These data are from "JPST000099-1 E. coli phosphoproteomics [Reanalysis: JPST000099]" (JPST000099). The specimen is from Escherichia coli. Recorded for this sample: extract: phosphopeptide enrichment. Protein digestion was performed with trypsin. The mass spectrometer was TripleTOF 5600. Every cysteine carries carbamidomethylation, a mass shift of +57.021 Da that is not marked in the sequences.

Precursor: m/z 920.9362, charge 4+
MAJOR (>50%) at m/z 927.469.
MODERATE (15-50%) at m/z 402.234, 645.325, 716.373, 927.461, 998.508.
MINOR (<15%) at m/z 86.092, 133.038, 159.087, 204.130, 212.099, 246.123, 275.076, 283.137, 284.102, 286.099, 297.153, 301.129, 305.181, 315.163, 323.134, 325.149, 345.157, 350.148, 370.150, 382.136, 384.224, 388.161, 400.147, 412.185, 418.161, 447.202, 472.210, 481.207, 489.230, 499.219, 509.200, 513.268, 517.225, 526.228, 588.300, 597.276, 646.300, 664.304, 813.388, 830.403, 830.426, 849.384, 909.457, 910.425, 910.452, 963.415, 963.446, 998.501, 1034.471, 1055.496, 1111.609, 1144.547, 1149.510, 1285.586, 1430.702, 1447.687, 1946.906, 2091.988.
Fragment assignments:
  204.130 y2
  305.181 y3
  402.234 y4
  588.300 y6
  645.325 y7
  716.373 y8
  830.403 y9
  927.461 y10
  998.501 y11
  1055.496 y28^3
  418.161 b5
  517.225 b6
  664.304 b7
  963.415 b10
  1034.471 b11
  1447.687 b14
  1946.906 b18
  1285.586 b22^2
  384.224 y4-H2O
  513.268 y5-H2O
  813.388 y9-NH3
  909.457 y10-H2O
  910.425 y10-NH3
  286.099 b3-H2O
  400.147 b5-H2O
  499.219 b6-H2O
  646.300 b7-H2O
  2091.988 b19-H2O
  489.230 a6
  447.202 int. FNNA
  526.228 int. PNAGGE
Candidate: SSEGGVFNNAAQVWNHTFYWNCLAPNAGGEPTGK (high)
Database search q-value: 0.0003; Protein match: Superoxide dismutase [Fe] (sodB, P0AGD5); Protein positions: 59-92; Species: Escherichia coli